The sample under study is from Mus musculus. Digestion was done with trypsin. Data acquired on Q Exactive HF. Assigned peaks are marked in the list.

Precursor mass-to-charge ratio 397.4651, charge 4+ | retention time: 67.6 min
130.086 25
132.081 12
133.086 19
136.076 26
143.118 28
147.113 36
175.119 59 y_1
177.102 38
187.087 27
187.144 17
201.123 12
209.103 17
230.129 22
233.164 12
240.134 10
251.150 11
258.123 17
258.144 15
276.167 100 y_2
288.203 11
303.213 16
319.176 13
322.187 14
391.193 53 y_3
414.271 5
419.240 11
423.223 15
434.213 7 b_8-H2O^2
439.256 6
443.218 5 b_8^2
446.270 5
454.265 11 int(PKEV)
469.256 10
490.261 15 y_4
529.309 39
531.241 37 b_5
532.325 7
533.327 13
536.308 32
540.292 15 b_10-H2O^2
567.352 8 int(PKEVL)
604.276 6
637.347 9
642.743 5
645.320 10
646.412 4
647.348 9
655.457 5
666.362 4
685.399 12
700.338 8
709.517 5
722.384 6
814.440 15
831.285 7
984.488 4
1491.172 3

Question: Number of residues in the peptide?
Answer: 14 residues in total.

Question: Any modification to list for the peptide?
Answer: No.

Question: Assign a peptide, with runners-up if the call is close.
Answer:
- ASKEDPKEVLVDTR | almost certain, 99%

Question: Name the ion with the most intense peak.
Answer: m/z: 276.167 | Ion: y_2 | Description: the last 2 residues (TR), charge 1+

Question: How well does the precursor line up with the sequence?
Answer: Calculated m/z: 397.4651; error: +0.1 ppm.

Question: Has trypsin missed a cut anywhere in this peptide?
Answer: 2 in total, after K3 and K7.